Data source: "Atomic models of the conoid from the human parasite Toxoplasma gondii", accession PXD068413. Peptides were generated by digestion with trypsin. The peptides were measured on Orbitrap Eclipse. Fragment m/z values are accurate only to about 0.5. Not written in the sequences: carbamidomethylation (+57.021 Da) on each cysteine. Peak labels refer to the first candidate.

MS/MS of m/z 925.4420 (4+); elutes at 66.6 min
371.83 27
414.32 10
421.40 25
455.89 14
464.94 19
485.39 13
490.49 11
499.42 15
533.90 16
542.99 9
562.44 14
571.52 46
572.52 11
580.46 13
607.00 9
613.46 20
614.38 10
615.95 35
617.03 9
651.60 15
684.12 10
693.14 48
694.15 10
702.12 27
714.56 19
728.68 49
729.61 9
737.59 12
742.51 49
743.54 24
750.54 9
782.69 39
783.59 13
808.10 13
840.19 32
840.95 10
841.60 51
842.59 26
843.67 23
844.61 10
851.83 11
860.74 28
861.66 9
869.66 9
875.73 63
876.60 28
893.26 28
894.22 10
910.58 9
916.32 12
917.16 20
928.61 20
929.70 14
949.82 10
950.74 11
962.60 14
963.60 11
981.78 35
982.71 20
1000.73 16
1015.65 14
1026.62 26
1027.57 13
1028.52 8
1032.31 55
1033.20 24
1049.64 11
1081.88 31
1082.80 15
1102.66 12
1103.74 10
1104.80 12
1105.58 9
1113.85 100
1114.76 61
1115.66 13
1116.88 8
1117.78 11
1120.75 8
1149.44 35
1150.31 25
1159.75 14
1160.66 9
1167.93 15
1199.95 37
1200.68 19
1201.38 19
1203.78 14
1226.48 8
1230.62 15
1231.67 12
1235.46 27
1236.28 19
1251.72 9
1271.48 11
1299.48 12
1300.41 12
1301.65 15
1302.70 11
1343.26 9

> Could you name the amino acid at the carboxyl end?
Arginine, symbol R.

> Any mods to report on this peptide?
Yes, it bears oxidation on M32.

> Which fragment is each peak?
m/z 714.56: y6
m/z 1026.62: y9
m/z 782.69: y15^2
m/z 840.19: y16^2
m/z 875.73: y17^2
m/z 981.78: y19^2
m/z 1032.31: y20^2
m/z 1149.44: y22^2
m/z 1199.95: y23^2
m/z 1235.46: y24^2
m/z 1299.48: y26^2
m/z 414.32: b4
m/z 485.39: b5
m/z 613.46: b6
m/z 742.51: b7
m/z 371.83: b7^2
m/z 841.60: b8
m/z 421.40: b8^2
m/z 928.61: b9
m/z 1015.65: b10
m/z 1102.66: b11
m/z 1159.75: b12
m/z 1230.62: b13
m/z 615.95: b13^2
m/z 1301.65: b14
m/z 651.60: b14^2
m/z 702.12: b15^2
m/z 869.66: b18^2
m/z 910.58: b9-H2O
m/z 1113.85: y21^2 or y10
m/z 614.38: b6 13C
m/z 743.54: b7 13C
m/z 842.59: b8 13C
m/z 1027.57: y9 13C
m/z 1103.74: b11 13C
m/z 1160.66: b12 13C
m/z 1231.67: b13 13C
m/z 1302.70: b14 13C

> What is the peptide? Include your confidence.
RGTVAQEVSSSGAATAYTLVADGGAQHSPQSM(ox)ASFSR (almost certain)

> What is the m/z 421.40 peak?
The ion at m/z 421.40 is b8^2, corresponding to the first 8 residues (RGTVAQEV), charge 2+.

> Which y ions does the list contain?
y6, y9, y15, y16, y17, y19, y20, y22, y23, y24 and y26.

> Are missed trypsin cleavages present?
1 altogether: after R1.

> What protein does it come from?
Uncharacterized protein (TGME49_225690, S8G5U5), residues 883 to 919.